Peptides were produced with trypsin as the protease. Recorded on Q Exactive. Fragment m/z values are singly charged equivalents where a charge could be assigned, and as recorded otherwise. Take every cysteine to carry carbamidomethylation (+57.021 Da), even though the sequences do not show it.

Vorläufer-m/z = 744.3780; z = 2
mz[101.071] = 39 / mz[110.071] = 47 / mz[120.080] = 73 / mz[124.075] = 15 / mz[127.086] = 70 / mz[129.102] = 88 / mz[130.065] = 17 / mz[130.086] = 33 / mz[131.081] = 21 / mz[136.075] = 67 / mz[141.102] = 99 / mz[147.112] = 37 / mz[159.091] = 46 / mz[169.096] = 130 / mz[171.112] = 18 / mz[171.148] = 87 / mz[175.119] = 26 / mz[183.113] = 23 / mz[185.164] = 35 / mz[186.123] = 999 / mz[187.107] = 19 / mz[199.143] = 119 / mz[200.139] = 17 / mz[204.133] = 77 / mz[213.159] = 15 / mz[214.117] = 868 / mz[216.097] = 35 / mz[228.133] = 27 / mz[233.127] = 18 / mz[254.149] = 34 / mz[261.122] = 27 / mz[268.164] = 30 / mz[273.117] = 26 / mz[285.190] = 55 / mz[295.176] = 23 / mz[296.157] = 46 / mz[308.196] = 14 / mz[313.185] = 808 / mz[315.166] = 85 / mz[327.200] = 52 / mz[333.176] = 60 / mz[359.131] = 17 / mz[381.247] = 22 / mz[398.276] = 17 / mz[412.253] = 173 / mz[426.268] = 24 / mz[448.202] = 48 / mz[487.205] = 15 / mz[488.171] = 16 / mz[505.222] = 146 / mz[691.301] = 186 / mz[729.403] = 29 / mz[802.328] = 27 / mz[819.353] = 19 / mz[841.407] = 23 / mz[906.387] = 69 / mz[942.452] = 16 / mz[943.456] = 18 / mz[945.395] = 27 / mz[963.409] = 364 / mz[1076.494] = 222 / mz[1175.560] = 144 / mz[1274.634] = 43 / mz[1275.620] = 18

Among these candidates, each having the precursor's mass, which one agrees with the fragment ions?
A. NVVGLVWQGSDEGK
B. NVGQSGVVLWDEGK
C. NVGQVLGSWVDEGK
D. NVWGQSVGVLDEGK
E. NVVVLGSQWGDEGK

E, that is, NVVVLGSQWGDEGK.

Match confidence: 99%
Ion assignments: Imm-Q (101.07); y1-H2O (129.10); y1-NH3 (130.09); y1 (147.11); Imm-W (159.09); int LG (171.11); int VV-CO (171.15); int VL-CO (185.16); a2 (186.12); y2-NH3 (187.11); int VV (199.14); y2 (204.13); int VL (213.16); b2 (214.12); int SQ (216.10); int GSQ (273.12); a3 (285.19); b3-H2O (295.18); b3-NH3 (296.16); b3 (313.19); y3-H2O (315.17); y3 (333.18); int WGD (359.13); b4 (412.25); y4 (448.20); y5 (505.22); y6 (691.30); y7-NH3 (802.33); y7 (819.35); y8 (906.39); y9-H2O (945.40); y9 (963.41); y10 (1076.49); y11 (1175.56); y12 (1274.63)